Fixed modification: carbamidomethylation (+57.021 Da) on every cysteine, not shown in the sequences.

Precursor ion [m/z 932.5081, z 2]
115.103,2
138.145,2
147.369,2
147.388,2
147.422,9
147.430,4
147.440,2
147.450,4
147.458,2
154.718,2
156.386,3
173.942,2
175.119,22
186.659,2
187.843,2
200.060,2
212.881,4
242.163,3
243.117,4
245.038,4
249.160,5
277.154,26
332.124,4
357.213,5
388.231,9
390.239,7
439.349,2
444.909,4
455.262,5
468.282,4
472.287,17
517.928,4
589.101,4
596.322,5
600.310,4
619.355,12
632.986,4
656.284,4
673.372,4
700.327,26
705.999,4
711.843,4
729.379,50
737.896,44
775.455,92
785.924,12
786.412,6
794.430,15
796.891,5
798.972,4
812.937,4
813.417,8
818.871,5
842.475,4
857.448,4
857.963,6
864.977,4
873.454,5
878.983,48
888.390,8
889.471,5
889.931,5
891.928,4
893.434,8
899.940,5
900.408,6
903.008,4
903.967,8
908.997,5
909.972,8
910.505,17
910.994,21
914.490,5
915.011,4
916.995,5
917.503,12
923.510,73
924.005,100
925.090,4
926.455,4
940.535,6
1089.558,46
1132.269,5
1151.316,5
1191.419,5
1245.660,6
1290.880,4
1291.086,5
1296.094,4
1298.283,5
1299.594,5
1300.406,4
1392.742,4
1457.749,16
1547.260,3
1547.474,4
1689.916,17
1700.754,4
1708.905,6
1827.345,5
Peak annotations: y1 = 175.119, y4 = 472.287, y5 = 619.355, y6 = 775.455, y10^2 = 596.322, y12^2 = 737.896, y13^2 = 794.430, b2 = 277.154, b3 = 390.239, b5 = 673.372, b9 = 1089.558, b10 = 1245.660, b11 = 1392.742, b14 = 1689.916, y4-17 = 455.262, y7-17 = 873.454, y12-17 = 1457.749, y12-17^2 = 729.379, y13-17^2 = 785.924, a2 = 249.160, parent-18^2 = 923.510, parent-17^2 = 924.005, int. PWSTLD = 700.327
Proposed peptide: YLLPWSTLDRFPLSR
Reliability: very high
PTMs: none
Precursor error: -1.4 ppm
Bond coverage: 7 of 14
Observed mass: 1863.002 Da
Order taken from the database: Y1-L2, P4-W5, S6-D9, P12-S14

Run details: Sample details: run type: standard. The data were collected using HCD fragmentation. The peptides are synthetic standards.